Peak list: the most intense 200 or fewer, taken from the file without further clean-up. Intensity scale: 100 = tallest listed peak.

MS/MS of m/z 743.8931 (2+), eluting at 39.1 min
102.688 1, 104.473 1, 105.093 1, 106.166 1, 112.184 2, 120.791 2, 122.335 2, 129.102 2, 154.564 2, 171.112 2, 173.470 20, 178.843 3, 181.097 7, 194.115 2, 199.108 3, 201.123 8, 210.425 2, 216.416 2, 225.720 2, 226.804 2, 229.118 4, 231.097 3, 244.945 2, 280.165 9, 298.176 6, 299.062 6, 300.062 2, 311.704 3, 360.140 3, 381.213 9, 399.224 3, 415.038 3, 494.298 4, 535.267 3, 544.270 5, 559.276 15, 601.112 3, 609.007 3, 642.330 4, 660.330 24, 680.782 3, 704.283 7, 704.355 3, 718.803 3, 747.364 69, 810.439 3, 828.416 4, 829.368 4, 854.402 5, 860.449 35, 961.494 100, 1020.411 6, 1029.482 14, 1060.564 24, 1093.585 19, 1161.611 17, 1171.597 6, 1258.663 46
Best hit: VEPTVTISPSRTEA
ID confidence: very high, 99%
Alternatives: none in contention
Modified residues: none
Elemental formula: C63H107N17O24
Share of listed intensity explained: 64%
Bond coverage: 7 of 13
Neutral mass: 1485.772 Da
Residues whose order the peaks leave open: V1-E2, P9-A14
Identified fragments: y6+ at 660.330; y7+ at 747.364; y8+ at 860.449; y9+ at 961.494; y10+ at 1060.564; y11+ at 1161.611; y12+ at 1258.663; b2+ at 229.118; a2+ at 201.123; a3+ at 298.176; int(PT-CO) at 171.112; int(PT-H2O) at 181.097; int(PT) at 199.108; int(TE) at 231.097; int(PTVT) at 399.224

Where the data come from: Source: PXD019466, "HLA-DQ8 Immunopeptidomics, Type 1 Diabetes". The sample originates from Homo sapiens. Sample conditions: material: B lymphoblastoid cells (EBV-transformed), HLA-DQ8 immunopurified peptides; extract: anti-HLA-DQ immunoaffinity, acid elution. The peptides were measured without protease digestion. Acquisition was done on Orbitrap Fusion.